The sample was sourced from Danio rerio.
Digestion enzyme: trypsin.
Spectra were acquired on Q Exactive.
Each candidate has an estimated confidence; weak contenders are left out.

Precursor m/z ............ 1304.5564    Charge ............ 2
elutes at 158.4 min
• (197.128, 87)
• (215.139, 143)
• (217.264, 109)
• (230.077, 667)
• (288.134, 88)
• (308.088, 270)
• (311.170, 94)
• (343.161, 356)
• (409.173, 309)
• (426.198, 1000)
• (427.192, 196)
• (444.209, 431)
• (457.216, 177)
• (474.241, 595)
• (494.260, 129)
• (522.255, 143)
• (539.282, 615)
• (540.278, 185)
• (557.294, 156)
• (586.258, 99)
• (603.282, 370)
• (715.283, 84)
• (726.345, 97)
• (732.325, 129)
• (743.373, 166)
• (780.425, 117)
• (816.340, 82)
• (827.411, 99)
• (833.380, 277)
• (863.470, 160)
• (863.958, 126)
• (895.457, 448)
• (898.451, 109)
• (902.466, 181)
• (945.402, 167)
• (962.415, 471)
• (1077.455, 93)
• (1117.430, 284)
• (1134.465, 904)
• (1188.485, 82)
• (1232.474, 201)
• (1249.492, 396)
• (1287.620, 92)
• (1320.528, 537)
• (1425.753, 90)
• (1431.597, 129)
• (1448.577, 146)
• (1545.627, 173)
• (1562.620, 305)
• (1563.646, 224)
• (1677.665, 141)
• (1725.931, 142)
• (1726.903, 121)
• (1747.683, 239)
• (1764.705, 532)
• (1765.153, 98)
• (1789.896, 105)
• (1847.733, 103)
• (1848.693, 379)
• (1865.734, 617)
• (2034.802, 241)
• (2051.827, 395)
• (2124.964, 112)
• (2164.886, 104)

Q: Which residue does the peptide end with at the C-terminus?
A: That is asparagine (N).

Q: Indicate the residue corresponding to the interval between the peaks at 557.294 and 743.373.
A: The residue matching the gap of 186.079 is tryptophan (W), residue mass 186.079.

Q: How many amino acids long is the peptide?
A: Peptide length = 23 residues.

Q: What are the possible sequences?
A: {"DNLTLWTSDNQADGDETEEGRQN": "99%"}

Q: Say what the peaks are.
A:
474.241: y4
603.282: y5
732.325: y6
833.380: y7
962.415: y8
1077.455: y9
1134.465: y10
1249.492: y11
1320.528: y12
1448.577: y13
1562.620: y14
1677.665: y15
1764.705: y16
1865.734: y17
2051.827: y18
2164.886: y19
230.077: b2
343.161: b3
444.209: b4
557.294: b5
743.373: b6
457.216: y4-NH3
586.258: y5-NH3
816.340: y7-NH3
945.402: y8-NH3
1117.430: y10-NH3
1232.474: y11-NH3
1747.683: y16-NH3
1847.733: y17-H2O
1848.693: y17-NH3
2034.802: y18-NH3
426.198: b4-H2O
539.282: b5-H2O
726.345: b6-NH3
197.128: int. LT-H2O
215.139: int. LT
288.134: int. WT

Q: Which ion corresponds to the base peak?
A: The ion b4-H2O accounts for m/z 426.198: the first 4 residues (DNLT), charge 1+ after loss of water.

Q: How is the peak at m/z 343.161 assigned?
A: m/z 343.161 is identified as b3, representing the first 3 residues (DNL), charge 1+.